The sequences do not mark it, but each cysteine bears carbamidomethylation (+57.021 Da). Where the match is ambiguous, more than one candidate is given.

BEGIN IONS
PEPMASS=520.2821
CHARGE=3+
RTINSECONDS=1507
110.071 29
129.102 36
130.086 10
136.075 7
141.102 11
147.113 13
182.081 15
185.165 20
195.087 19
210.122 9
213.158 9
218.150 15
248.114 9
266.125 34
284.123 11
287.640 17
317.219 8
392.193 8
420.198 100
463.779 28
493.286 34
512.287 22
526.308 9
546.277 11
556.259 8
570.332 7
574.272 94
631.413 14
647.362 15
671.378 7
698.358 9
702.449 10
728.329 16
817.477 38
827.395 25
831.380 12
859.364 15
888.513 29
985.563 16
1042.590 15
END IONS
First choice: HGAPGPGPADASKVVAK
ID confidence: secure
PTMs: none
Elemental formula: C68H111N21O21
Theoretical neutral mass: 1557.8263 Da
Error: -1.2 ppm
Protein match: Filamin-A (FLNA, P21333)
Observed mass: 1557.824 Da
Assignments:
147.113: y1
218.150: y2
317.219: y3
631.413: y6
702.449: y7
817.477: y8
888.513: y9
985.563: y10
493.286: y10^2
1042.590: y11
647.362: y14^2
195.087: b2
266.125: b3
420.198: b5
574.272: b7
287.640: b7^2
129.102: y1-H2O
130.086: y1-NH3
248.114: b3-H2O
556.259: b7-H2O
698.358: b16-NH3^2
546.277: a7
284.123: int PAD
110.071: imm H

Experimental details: Species of origin: Homo sapiens. Peptide fragmentation: HCD.